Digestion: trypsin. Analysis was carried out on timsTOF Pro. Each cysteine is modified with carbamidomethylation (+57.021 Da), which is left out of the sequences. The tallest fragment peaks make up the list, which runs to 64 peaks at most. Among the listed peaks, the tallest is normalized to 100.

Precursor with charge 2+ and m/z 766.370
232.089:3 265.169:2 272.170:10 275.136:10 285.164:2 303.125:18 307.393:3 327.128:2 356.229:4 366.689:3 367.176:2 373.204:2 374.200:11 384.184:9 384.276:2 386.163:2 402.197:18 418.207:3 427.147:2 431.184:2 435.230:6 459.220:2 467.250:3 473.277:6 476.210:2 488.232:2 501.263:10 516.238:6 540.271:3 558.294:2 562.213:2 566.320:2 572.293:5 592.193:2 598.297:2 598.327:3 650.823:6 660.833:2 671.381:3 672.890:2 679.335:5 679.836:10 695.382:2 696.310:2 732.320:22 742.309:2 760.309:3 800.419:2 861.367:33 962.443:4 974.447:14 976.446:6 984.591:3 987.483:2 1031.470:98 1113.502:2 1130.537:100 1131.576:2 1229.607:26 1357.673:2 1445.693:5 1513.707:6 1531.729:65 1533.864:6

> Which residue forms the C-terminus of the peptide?
R (arginine).

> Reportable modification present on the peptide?
None to report.

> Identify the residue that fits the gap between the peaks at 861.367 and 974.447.
Subtraction gives 113.080, which matches the residue mass of leucine or isoleucine (L/I) (113.084).

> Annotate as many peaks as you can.
272.170 y2 | 435.230 y3 | 572.293 y4 | 732.320 y5 | 861.367 y6 | 974.447 y7 | 1031.470 y8 | 516.238 y8++ | 1130.537 y9 | 1229.607 y10 | 650.823 y11++ | 1357.673 y12 | 679.335 y12++ | 232.089 b3 | 303.125 b4 | 402.197 b5 | 501.263 b6 | 558.294 b7 | 671.381 b8 | 800.419 b9 | 418.207 y3-NH3 | 1113.502 y9-NH3 | 384.184 b5-H2O | 540.271 b7-H2O | 275.136 a4 | 374.200 a5 | 1531.729 prec

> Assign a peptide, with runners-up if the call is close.
- SSGAVVGIECHYPR - 99%

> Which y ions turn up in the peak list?
y2, y3, y4, y5, y6, y7, y8, y9, y10, y11 and y12.

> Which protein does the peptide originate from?
Zona pellucida sperm-binding protein 3 (A0A8C1YXL5, Cyprinus carpio), residues 211 to 224; the same sequence is also encoded elsewhere (other genes: 2).